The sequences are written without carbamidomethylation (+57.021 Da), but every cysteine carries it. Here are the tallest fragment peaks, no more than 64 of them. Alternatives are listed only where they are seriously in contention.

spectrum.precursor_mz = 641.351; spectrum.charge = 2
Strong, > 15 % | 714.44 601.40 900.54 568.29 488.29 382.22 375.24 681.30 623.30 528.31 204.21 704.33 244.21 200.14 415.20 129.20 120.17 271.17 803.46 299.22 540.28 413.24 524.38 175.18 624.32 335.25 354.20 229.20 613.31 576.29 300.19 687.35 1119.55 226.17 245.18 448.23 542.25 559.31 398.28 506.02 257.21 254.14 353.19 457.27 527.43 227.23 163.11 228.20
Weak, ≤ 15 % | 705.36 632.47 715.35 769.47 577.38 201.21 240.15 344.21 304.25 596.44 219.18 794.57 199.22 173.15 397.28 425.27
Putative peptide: [Gln->pyro-Glu]-QAAQWLLLAER
Estimated confidence: 0.99
Chemical formula: C59H92N16O16
Calculated monoisotopic mass: 1280.6877 Da
Intensity explained: 44%
Cleavages seen: 8 of 10
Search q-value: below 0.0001
Precursor neutral mass: 1280.687 Da
Order taken from the database: Q1-A3
Assignments:
  175.18 y(1)
  304.25 y(2)
  375.24 y(3)
  488.29 y(4)
  601.40 y(5)
  714.44 y(6)
  900.54 y(7)
  254.14 b(3)
  382.22 b(4)
  568.29 b(5)
  681.30 b(6)
  794.57 b(7)
  226.17 a(3)
  354.20 a(4)
  540.28 a(5)
  632.47 precursor-H2O 2+
  715.35 y(6) iso1

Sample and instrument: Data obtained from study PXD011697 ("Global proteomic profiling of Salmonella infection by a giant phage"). Sample details: organism: Salmonella enterica serovar Typhimurium; material: cells; medium: M9CA medium with glucose. Proteins were subjected to digestion with trypsin. The instrument used was Orbitrap Fusion Lumos. Expect fragment mass errors of up to 0.5 m/z.